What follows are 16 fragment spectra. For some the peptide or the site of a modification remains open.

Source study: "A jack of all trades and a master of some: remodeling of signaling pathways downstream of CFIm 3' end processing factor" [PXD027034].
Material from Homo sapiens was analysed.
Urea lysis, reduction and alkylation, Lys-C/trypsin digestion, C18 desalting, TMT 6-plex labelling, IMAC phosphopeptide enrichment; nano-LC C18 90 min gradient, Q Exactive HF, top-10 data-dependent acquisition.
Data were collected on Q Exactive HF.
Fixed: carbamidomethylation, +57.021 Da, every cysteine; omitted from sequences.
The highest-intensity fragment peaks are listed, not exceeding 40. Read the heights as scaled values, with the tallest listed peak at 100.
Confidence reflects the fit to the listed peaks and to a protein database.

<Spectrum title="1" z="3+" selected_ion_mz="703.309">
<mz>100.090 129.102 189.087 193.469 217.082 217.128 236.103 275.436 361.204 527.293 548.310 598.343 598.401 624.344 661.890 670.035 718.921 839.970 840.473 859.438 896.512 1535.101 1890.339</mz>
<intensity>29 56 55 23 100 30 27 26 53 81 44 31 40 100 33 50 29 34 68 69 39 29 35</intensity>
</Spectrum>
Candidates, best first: no peptide assigned

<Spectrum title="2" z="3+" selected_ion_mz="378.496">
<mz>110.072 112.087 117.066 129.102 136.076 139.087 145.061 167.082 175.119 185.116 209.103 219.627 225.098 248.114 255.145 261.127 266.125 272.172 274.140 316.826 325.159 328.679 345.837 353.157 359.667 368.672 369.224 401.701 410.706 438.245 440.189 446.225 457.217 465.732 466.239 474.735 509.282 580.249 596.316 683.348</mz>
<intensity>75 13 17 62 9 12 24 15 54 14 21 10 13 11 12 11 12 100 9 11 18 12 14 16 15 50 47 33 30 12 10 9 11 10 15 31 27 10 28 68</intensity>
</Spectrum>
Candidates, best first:
1) SGAHSSAS[Phospho]PPR (confidence 0.98)
Taxon: Homo sapiens
Identified fragments:
- 175.119: y1+ +R
- 272.172: y2+ +P
- 369.224: y3+ +P
- 185.116: y3++
- 145.061: b2+ +SG
- 353.157: b4+ +AH
- 440.189: b5+ +S
- 255.145: y2-NH3+
- 438.245: y4-H3PO4+
- 219.627: y4-H3PO4++
- 509.282: y5-H3PO4+
- 596.316: y6-H3PO4+
- 683.348: y7-H3PO4+
- 410.706: y8-H3PO4++
- 446.225: y9-H3PO4++
- 474.735: y10-H3PO4++
- 580.249: b7-H2O+
- 117.066: a2+
- 325.159: a4+
- 345.837: parent-H3PO4+++
- 209.103: internal-AH
- 225.098: internal-HS
- 266.125: internal-GAH
- 110.072: imm(H)
- 112.087: imm(R-NH3)

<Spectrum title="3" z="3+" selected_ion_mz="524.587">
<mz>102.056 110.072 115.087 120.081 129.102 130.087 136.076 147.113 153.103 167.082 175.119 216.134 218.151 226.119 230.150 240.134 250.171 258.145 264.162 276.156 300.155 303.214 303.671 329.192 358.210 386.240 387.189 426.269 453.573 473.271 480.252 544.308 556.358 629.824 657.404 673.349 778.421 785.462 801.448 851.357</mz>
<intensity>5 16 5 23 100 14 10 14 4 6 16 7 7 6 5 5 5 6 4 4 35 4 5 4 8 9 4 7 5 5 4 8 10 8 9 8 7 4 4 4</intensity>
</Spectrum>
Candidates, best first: unidentified

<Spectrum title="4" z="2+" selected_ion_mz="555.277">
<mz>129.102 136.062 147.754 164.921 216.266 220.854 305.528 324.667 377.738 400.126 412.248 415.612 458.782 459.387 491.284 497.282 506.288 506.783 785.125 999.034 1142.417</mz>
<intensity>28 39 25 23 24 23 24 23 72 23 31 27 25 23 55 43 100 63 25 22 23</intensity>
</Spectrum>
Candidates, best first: no peptide assigned

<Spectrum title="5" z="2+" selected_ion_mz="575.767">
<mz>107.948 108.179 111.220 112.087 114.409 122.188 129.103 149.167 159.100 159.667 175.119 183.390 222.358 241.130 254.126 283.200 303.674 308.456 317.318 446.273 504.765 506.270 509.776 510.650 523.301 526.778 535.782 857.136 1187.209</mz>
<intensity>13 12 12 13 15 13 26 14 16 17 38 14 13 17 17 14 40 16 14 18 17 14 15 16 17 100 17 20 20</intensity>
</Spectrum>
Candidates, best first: unidentified

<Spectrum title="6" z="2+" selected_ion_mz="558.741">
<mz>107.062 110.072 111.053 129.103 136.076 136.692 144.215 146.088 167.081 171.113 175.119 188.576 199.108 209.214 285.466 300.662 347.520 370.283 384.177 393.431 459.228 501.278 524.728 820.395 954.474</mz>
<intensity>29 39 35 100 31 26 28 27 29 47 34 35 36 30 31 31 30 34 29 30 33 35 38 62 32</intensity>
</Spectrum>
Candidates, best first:
1) TPSYS[Phospho]PTQR (confidence 0.60)
2) TPS[Phospho]YSPTQR (confidence 0.40)
Taxon: Homo sapiens
Identified fragments (top candidate):
- 175.119: y1+ +R
- 501.278: y4+ +PTQ
- 199.108: b2+ +TP
- 820.395: y7-H3PO4+
- 459.228: y8-H3PO4++
- 171.113: a2+
- 136.076: imm(Y)

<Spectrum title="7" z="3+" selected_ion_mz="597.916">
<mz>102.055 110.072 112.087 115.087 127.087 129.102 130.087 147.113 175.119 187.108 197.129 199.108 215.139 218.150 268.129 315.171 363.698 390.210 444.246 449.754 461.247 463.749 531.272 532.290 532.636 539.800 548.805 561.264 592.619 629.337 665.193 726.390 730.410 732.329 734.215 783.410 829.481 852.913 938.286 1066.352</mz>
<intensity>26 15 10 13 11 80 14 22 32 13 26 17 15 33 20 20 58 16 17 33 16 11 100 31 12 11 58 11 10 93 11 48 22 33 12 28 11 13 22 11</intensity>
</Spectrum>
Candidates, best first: no confident match

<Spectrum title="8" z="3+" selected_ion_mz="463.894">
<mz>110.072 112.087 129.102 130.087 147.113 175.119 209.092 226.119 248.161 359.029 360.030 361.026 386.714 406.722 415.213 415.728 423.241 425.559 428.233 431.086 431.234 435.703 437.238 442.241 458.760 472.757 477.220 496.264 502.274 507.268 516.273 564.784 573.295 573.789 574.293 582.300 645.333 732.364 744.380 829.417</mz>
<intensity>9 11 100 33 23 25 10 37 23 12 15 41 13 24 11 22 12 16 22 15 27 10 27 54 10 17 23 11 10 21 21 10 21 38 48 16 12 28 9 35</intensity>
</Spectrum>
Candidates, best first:
1) RRLS[Phospho]YNTASNK (confidence 0.98)
Taxon: Homo sapiens
Identified fragments:
- 147.113: y1+ +K
- 435.703: b6++
- 129.102: y1-H2O+
- 130.087: y1-NH3+
- 502.274: y5-H2O+
- 248.161: b4-H3PO4++
- 386.714: b6-H3PO4++
- 437.238: b7-H3PO4++
- 477.220: b7-H2O++
- 472.757: b8-H3PO4++
- 516.273: b9-H3PO4++
- 573.295: b10-H3PO4++
- 431.234: parent-H3PO4+++
- 112.087: imm(R-NH3)

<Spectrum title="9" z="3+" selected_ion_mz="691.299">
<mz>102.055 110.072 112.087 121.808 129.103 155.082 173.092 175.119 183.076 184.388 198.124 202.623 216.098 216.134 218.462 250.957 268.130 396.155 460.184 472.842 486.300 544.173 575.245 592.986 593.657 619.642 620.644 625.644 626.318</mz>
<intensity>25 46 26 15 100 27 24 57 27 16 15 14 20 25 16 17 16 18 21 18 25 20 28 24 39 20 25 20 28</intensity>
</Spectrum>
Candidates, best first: no peptide assigned

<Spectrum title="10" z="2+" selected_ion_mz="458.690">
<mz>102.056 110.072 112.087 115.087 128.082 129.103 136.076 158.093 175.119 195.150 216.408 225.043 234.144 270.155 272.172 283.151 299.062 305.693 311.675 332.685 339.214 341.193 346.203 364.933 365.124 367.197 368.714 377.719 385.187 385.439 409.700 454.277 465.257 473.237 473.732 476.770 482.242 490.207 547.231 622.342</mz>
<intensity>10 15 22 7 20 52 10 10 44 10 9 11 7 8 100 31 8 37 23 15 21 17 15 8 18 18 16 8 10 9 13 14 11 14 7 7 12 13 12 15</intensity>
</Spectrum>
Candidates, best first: unknown

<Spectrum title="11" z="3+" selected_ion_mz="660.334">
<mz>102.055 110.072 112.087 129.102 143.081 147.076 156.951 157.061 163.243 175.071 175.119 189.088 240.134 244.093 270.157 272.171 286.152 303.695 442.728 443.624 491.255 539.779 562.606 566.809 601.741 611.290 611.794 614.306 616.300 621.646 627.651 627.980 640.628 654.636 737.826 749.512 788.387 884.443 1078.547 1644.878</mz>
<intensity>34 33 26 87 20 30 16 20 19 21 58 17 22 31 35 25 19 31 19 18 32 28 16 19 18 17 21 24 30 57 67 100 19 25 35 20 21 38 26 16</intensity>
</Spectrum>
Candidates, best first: unassigned

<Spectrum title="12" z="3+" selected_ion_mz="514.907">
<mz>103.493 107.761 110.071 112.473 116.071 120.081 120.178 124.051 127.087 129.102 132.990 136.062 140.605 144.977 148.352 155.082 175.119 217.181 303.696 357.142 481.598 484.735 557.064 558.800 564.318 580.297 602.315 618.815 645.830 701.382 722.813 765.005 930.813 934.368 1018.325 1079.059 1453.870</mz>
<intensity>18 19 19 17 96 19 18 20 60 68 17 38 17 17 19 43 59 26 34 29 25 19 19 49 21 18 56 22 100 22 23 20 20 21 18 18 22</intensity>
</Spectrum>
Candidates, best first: not identified

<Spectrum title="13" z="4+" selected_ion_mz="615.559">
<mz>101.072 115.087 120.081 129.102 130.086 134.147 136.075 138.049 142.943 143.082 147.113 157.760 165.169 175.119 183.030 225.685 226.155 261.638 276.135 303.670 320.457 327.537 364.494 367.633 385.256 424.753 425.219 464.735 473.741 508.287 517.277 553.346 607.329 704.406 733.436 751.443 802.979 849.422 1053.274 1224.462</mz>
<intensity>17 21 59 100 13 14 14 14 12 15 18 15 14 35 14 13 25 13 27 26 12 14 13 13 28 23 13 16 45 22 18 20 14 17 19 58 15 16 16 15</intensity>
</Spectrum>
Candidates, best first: no reliable match

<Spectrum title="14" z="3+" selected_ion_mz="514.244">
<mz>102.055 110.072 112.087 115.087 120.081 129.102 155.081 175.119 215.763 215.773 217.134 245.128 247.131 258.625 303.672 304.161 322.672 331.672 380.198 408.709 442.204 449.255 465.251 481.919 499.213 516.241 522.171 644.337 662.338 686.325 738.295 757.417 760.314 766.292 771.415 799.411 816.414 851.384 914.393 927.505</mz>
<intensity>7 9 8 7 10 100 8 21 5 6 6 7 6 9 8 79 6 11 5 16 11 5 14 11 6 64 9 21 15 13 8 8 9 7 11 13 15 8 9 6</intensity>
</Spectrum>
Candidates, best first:
1) ESRS[Phospho]PFLKPDER (confidence 0.80)
2) ES[Phospho]RSPFLKPDER (confidence 0.15)
Taxon: Homo sapiens
Identified fragments (top candidate):
- 175.119: y1+ +R
- 304.161: y2+ +E
- 516.241: y4+ +PD
- 258.625: y4++
- 644.337: y5+ +K
- 322.672: y5++
- 757.417: y6+ +L
- 499.213: y4-NH3+
- 442.204: b4-H3PO4+
- 522.171: b4-H2O+
- 686.325: b6-H3PO4+
- 766.292: b6-H2O+
- 799.411: b7-H3PO4+
- 927.505: b8-H3PO4+
- 102.055: a1+
- 217.134: internal-PF-CO
- 245.128: internal-PF
- 112.087: imm(R-NH3)
- 120.081: imm(F)

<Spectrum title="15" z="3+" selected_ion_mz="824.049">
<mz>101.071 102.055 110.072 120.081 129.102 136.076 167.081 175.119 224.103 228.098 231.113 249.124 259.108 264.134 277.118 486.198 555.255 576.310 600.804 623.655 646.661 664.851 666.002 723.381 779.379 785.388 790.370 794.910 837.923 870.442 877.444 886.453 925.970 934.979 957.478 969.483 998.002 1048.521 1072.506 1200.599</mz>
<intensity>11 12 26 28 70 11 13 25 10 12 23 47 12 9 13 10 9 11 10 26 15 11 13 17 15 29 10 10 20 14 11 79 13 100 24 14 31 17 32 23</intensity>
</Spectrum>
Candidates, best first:
1) EFTGS[Phospho]PPSSATKKDSFFSNISR (confidence 0.95)
Taxon: Homo sapiens
Identified fragments:
- 175.119: y1+ +R
- 576.310: y5+
- 723.381: y6+ +F
- 870.442: y7+ +F
- 957.478: y8+ +S
- 1072.506: y9+ +D
- 1200.599: y10+ +K
- 600.804: y10++
- 664.851: y11++ +K
- 837.923: y15++
- 886.453: y16++ +P
- 934.979: y17++ +P
- 277.118: b2+ +EF
- 877.444: y16-H2O++
- 925.970: y17-H2O++
- 969.483: y18-H3PO4++
- 998.002: y19-H3PO4++
- 1048.521: y20-H3PO4++
- 259.108: b2-H2O+
- 102.055: a1+
- 249.124: a2+
- 120.081: imm(F)

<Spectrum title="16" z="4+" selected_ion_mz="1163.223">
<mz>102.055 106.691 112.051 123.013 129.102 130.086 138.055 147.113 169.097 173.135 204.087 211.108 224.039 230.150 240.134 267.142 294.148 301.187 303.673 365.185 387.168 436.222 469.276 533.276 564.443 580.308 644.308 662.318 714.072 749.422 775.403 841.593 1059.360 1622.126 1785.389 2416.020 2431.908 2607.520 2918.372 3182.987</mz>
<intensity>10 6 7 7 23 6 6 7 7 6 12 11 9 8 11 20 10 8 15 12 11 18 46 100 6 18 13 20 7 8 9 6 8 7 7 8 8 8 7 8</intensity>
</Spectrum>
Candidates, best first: not identified